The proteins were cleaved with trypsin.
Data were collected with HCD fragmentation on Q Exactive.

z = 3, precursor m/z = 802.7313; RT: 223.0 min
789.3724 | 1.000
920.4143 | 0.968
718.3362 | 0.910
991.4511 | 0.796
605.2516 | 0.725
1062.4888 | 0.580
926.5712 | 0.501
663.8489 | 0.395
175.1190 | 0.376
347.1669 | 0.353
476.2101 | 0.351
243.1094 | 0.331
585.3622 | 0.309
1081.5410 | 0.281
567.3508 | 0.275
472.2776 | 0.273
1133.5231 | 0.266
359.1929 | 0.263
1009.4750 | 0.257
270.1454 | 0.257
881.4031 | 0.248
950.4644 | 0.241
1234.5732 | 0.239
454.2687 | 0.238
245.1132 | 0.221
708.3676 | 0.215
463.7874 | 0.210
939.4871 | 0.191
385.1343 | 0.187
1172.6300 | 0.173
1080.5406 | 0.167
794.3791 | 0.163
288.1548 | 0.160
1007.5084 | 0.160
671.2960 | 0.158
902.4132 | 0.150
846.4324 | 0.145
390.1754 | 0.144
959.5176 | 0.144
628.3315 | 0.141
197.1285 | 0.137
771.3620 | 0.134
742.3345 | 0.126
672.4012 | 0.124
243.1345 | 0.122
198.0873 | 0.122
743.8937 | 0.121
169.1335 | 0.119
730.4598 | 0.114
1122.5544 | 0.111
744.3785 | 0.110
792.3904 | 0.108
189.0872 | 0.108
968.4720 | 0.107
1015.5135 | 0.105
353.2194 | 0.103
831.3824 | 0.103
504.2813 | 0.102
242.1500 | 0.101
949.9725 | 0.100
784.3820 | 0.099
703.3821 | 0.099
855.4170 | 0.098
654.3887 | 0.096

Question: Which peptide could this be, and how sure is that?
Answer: TSVALLSGGLDSATAAAMALEEGDR
Probability: 0.99
Other possibilities: nothing close

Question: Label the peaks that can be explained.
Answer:
175.1190: y_1
189.0872: b_2
243.1345: internal-LE
270.1454: b_3-H2O
288.1548: b_3
347.1669: y_3
359.1929: b_4
454.2687: b_5-H2O
472.2776: b_5
476.2101: y_4
567.3508: b_6-H2O
585.3622: b_6
605.2516: y_5
654.3887: b_7-H2O
718.3362: y_6
771.3620: y_7-H2O
789.3724: y_7
920.4143: y_8
991.4511: y_9
1062.4888: y_10
1133.5231: y_11
1234.5732: y_12

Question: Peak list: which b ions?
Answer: b2, b3, b4, b5 and b6.